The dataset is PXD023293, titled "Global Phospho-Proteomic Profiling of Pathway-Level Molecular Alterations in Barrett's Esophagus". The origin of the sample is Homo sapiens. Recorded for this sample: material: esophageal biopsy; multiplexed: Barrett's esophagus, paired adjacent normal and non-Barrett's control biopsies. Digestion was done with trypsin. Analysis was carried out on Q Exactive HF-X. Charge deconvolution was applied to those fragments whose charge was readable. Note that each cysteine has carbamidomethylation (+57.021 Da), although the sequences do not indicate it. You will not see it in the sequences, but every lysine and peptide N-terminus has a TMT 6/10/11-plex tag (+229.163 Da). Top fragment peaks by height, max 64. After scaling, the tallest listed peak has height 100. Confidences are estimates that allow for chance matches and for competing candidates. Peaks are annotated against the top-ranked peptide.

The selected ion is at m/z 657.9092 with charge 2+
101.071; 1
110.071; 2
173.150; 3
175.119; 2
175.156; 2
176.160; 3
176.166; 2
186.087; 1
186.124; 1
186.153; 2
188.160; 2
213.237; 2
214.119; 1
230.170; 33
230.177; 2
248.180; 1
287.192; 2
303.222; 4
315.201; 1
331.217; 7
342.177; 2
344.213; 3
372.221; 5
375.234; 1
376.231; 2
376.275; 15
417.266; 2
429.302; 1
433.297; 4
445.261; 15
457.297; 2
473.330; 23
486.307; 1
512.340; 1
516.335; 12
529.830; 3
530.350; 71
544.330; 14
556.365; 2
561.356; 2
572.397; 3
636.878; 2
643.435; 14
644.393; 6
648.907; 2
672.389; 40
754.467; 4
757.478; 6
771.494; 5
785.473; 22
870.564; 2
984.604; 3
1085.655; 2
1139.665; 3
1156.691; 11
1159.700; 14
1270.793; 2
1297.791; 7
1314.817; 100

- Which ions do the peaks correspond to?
  101.071: immonium Q | 186.124: internal-NV-CO | 214.119: internal-NV | 230.170: cleaved tag | 303.222: a1 | 331.217: b1 | 342.177: internal-NVQ | 376.275: y1 | 417.266: a2 | 433.297: y2 | 445.261: b2 | 512.340: y3-H2O | 516.335: a3 | 530.350: y3 | 544.330: b3 | 643.435: y4 | 644.393: a4 | 648.907: precursor-H2O^2+ | 672.389: b4 | 754.467: y5-NH3 | 757.478: a5 | 771.494: y5 | 785.473: b5 | 870.564: y6 | 984.604: y7 | 1314.817: precursor

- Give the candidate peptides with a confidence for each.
  TNVQLPGK (99%)

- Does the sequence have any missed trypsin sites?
  No, none.

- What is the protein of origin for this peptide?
  Retinol dehydrogenase 12 (RDH12, Q96NR8), residues 33 to 40.